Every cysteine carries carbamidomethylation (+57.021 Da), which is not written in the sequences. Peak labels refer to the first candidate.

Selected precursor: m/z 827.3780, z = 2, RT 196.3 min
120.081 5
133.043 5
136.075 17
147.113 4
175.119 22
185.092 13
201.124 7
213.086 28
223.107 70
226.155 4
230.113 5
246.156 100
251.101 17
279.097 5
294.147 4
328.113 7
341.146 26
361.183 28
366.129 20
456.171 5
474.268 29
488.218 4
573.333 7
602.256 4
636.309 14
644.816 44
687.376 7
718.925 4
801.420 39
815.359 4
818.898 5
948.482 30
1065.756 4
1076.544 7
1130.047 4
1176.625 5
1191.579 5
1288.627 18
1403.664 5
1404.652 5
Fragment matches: 120.081 = imm F, 136.075 = imm Y, 175.119 = y1, 185.092 = internal DP-CO, 213.086 = internal DP, 223.107 = a2, 246.156 = y2, 251.101 = b2, 279.097 = internal YD, 328.113 = internal DPD, 341.146 = internal PDQ, 361.183 = y3, 366.129 = b3, 456.171 = internal DPDQ, 474.268 = y4, 573.333 = y5, 602.256 = internal PDQFN, 636.309 = y11-NH3++, 644.816 = y11++, 687.376 = y6, 801.420 = y7, 948.482 = y8, 1076.544 = y9, 1191.579 = y10, 1288.627 = y11, 1403.664 = y12
Best candidate: SYDPDQFNNVIDAR 99%
PTMs: none | Calculated mass: 1652.7431 Da | Precursor mass error: -1.0 ppm | Explained intensity: 90% | Bond coverage: 12 of 13 | Precursor neutral mass: 1652.741 Da | Residues whose order the peaks leave open: S1-Y2

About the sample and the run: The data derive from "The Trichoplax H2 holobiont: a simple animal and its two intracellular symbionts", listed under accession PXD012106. Origin (species): Trichoplax sp. H2. Sample conditions: material: whole animals. Protease for the digest: trypsin. MS instrument: Q Exactive | fragmentation: HCD.